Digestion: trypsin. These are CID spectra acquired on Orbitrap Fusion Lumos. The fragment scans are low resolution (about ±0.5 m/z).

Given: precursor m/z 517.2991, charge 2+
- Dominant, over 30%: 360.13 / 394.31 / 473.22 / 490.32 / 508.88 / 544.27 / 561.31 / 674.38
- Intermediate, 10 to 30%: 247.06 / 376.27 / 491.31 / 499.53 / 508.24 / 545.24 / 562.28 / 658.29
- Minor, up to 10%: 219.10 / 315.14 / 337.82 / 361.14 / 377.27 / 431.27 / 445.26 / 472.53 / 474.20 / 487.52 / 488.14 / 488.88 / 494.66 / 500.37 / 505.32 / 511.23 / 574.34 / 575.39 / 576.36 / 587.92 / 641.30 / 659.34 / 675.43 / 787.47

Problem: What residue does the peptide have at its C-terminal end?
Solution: It is lysine (K).

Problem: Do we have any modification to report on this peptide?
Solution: Yes. Mods: a TMT 6/10/11-plex tag on K7.

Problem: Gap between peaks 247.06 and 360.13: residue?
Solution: The observed gap, 113.07, agrees with the residue mass of leucine or isoleucine (L/I), 113.08.

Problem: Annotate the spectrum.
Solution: 219.10 -> a2, 247.06 -> b2, 337.82 -> y4^2+, 360.13 -> b3, 361.14 -> b3 iso1, 376.27 -> y1, 377.27 -> y1 iso1, 394.31 -> y5^2+, 445.26 -> a4, 473.22 -> b4, 474.20 -> b4 iso1, 490.32 -> y2, 491.31 -> y2 iso1, 508.24 -> precursor-H2O^2+, 544.27 -> b5, 545.24 -> b5 iso1, 561.31 -> y3, 562.28 -> y3 iso1, 641.30 -> b6-NH3, 658.29 -> b6, 659.34 -> b6 iso1, 674.38 -> y4, 675.43 -> y4 iso1, 787.47 -> y5

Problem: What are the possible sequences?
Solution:
* DMLLANK[TMT6plex]: confident

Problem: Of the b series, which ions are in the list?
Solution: b2, b3, b4, b5 and b6.